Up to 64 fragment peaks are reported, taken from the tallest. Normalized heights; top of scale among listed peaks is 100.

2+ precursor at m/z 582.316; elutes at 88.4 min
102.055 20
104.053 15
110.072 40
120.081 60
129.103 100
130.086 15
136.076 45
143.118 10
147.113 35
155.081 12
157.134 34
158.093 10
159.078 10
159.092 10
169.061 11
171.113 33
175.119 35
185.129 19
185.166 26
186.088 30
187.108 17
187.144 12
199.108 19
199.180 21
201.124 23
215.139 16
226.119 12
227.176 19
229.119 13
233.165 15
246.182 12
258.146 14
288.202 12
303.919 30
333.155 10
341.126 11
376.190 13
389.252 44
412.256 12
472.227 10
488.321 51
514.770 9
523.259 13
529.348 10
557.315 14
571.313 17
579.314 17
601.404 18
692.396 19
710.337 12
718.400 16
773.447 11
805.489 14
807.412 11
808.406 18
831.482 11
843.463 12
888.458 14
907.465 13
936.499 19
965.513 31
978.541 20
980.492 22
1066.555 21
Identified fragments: {"y1 +K": 147.113, "y2 +V": 246.182, "y5 +GFE": 579.314, "y6 +L": 692.396, "y7 +L": 805.489, "y8 +C[+57.0215]": 965.513, "y9 +T": 1066.555, "b2 +PT": 199.108, "b4 +C[+57.0215]L": 472.227, "y1-H2O": 129.103, "y1-NH3": 130.086, "b3-H2O": 341.126, "a2": 171.113, "Imm-E": 102.055, "Imm-F": 120.081}
Peptide: PTC[+57.0215]LLGFEVK (90%)
Theoretical neutral mass: 1162.6056 Da
Bonds covered: 7 of 9
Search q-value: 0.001

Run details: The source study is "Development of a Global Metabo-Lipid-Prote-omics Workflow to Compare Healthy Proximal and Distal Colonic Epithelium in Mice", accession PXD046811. Source species: Mus musculus. Sample details: genotype: wild type; health: healthy. Digestion enzyme: trypsin. The spectra come from Q Exactive HF-X, and fragmentation was by HCD.